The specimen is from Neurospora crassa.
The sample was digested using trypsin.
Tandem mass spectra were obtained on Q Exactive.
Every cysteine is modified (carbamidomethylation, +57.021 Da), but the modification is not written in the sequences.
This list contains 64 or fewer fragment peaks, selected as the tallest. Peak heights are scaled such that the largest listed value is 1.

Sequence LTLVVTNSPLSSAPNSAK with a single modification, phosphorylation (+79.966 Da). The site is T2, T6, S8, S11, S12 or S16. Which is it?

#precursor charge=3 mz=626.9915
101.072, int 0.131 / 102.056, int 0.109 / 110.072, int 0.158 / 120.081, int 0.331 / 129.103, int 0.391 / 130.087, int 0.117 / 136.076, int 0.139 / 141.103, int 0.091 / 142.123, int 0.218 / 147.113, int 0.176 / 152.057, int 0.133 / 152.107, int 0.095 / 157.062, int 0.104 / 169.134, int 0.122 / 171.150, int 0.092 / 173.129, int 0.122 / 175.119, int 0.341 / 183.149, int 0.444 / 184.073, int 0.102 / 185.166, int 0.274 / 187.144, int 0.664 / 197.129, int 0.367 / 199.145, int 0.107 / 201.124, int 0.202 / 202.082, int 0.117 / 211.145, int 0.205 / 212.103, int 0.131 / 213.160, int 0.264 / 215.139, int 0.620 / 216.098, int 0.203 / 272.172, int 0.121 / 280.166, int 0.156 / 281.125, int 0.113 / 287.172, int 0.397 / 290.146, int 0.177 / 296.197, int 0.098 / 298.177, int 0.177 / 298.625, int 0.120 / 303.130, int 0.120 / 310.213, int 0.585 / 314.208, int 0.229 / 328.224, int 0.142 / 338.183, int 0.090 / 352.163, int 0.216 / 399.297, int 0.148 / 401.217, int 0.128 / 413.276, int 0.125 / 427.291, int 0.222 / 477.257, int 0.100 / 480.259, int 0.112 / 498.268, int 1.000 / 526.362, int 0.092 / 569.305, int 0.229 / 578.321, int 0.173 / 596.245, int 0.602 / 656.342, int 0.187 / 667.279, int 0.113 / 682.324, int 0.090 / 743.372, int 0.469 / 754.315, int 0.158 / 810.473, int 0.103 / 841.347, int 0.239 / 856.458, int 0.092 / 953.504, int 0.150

A fit to y5^2+ at 298.625, y5 at 596.245 and y6 at 667.279 is obtained with S16 and not with S12. The fragment evidence, y5^2+ at 298.625, y5 at 596.245 and y7 at 754.315, agrees with S16 but not with S11. The ion evidence from y5 at 596.245, y7 at 754.315 and y8 at 841.347 matches a modified S16 and not a modification on S8. It is on S16, making the peptide LTLVVTNSPLSSAPNS(ph)AK.

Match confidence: 99%
Labelled peaks: 129.103 is y1-18 | 130.087 is y1-17 | 147.113 is y1 | 171.150 is internal-VV-28 | 183.149 is internal-PL-28 | 184.073 is y3-18^2+ | 185.166 is internal-LV-28 | 187.144 is a2 | 197.129 is b2-18 | 199.145 is internal-VV | 201.124 is y2-17 | 202.082 is internal-NS | 211.145 is internal-PL | 212.103 is internal-PN | 213.160 is internal-LV | 215.139 is b2 | 216.098 is internal-TN | 280.166 is internal-SPL-18 | 287.172 is y3-98 | 296.197 is internal-TLV-18 | 298.177 is internal-SPL | 298.625 is y5^2+ | 303.130 is internal-TNS | 310.213 is b3-18 | 314.208 is internal-TLV | 328.224 is b3 | 399.297 is a4 | 401.217 is y4-98 | 413.276 is internal-TLVV | 427.291 is b4 | 477.257 is y10-98^2+ | 498.268 is y5-98 | 526.362 is b5 | 569.305 is y6-98 | 596.245 is y5 | 656.342 is y7-98 | 667.279 is y6 | 743.372 is y8-98 | 754.315 is y7 | 810.473 is b8-18 | 841.347 is y8 | 856.458 is y9-98 | 953.504 is y10-98